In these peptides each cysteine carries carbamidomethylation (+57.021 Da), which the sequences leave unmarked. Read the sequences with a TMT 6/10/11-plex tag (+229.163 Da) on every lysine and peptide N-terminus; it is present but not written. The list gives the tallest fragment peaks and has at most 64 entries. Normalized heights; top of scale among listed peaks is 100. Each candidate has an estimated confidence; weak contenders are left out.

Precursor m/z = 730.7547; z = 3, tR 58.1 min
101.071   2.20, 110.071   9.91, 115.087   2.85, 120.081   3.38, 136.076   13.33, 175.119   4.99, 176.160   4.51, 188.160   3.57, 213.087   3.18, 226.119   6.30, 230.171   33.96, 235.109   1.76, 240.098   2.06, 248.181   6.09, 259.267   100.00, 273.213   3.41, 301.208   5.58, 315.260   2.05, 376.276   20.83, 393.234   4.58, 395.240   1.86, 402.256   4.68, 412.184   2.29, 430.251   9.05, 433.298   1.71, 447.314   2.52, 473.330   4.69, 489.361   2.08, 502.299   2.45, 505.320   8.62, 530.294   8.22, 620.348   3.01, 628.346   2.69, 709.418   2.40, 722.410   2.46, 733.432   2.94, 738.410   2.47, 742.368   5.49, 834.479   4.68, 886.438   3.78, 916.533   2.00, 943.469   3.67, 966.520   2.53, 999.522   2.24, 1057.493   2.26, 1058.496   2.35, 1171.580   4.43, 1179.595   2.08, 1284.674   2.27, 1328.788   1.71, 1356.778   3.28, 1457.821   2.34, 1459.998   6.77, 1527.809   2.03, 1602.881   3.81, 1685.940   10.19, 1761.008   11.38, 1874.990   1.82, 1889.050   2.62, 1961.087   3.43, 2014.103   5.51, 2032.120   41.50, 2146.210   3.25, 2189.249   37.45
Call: AEPTEELKTLN(deam)EK - confident
PTMs: deamidation on N11; Chemical formula: C88[13C]12H167N18[15N]3O32; Calculated monoisotopic mass: 2189.2400 Da; Error: +1.1 ppm; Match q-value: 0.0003; Protein's organism: Bacillus subtilis
Peaks accounted for:
intact tag 230.17
a1 273.21
b1 301.21
y1 376.28
a2 402.26
b2 430.25
y2 505.32
y3 620.35
b4 628.35
y4 733.43
y5 834.48
b6 886.44
b7 999.52
a8 1328.79
b8 1356.78
b9 1457.82
b11 1685.94
y11 1761.01

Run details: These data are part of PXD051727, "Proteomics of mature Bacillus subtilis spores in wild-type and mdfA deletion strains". The sample was prepared from Bacillus subtilis PY79. Proteins were digested with trypsin. Instrument = Orbitrap Fusion.